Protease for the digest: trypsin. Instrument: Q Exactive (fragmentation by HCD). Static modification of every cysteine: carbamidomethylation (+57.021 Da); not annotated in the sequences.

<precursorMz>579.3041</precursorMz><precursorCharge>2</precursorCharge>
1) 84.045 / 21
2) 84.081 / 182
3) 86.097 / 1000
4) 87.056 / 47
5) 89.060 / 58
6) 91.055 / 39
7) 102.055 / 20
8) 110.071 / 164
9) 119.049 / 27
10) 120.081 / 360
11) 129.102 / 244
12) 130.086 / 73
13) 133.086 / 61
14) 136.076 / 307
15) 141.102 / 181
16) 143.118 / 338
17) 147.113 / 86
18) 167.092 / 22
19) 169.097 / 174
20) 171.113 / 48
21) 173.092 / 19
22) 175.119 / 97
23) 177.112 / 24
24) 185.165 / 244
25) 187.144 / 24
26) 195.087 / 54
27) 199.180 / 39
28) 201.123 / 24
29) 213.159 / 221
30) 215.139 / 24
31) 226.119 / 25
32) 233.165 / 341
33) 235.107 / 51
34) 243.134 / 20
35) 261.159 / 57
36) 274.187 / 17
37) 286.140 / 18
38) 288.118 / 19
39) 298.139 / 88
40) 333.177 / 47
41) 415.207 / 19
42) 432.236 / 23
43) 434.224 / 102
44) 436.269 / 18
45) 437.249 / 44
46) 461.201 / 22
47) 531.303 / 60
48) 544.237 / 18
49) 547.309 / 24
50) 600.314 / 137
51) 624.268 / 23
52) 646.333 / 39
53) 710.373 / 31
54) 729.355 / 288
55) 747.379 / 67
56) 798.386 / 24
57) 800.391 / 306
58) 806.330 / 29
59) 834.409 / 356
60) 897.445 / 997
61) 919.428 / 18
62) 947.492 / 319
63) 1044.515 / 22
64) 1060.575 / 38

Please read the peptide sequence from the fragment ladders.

The 2+ precursor at m/z 579.3041 corresponds to a neutral mass of 1156.594 Da.

y ladder (C-terminus first), start = water + proton (19.018):
y1 175.119: +156.101 = R
y2 274.187: +99.068 = V
y3 437.249: +163.062 = Y
y4 600.314: +163.065 = Y
y5 729.355: +129.041 = E
y6 800.391: +71.036 = A
y7 897.445: +97.054 = P
y8 1044.515: +147.070 = F
Spacing between the final y ion and MH+: 113.09 = L/I

The matching peptide is LFPAEYYVR; 1156.592 Da is its calculated mass. Note that the steps do not separate L from I.

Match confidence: 99%
Interpreted peaks: 86.097 [immonium L/I], 897.445 [y7], 120.081 [immonium F], 233.165 [a2], 136.076 [immonium Y], 800.391 [y6], 729.355 [y5], 141.102 [int PA-CO], 169.097 [int PA], 600.314 [y4], 175.119 [y1], 298.139 [int PAE], 261.159 [b2], 437.249 [y3], 624.268 [int PAEYY], 461.201 [int PAEY], 1044.515 [y8], 84.045 [immonium E-H2O], 102.055 [immonium E], 274.187 [y2]